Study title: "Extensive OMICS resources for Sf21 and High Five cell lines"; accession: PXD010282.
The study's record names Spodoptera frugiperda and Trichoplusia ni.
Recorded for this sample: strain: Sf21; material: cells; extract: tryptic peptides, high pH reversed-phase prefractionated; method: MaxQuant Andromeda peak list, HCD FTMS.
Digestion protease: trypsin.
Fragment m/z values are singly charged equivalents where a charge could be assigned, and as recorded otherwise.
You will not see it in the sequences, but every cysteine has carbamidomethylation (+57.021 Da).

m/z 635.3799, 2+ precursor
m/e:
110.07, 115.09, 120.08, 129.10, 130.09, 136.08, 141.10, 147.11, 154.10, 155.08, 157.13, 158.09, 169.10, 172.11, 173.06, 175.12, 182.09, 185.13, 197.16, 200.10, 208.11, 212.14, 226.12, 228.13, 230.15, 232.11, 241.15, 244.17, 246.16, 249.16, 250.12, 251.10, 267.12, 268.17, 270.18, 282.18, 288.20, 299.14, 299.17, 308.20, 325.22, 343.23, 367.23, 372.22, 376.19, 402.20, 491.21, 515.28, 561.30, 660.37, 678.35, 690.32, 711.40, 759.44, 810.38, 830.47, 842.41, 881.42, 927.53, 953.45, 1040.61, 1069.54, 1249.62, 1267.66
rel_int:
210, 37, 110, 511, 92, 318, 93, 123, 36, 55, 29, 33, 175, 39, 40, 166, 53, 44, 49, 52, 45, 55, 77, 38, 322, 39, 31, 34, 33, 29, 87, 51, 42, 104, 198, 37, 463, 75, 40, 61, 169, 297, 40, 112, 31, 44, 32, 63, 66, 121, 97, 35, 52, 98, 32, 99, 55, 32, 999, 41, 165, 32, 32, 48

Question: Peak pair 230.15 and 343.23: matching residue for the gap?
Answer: The spacing of 113.08 matches leucine or isoleucine (L/I), whose residue mass is 113.08.

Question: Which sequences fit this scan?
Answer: TKLPAVVSADLR - near certain, 99%

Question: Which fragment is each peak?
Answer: y1 = 175.12, y2 = 288.20, y5 = 561.30, y6 = 660.37, y7 = 759.44, y8 = 830.47, y9 = 927.53, y10 = 1040.61, b2 = 230.15, b3 = 343.23, y1-NH3 = 158.09, b2-H2O = 212.14, b3-H2O = 325.22, int(PA-CO) = 141.10, int(PA) = 169.10, int(PAV) = 268.17, int(AVV) = 270.18, int(LPA) = 282.18, int(PAVV) = 367.23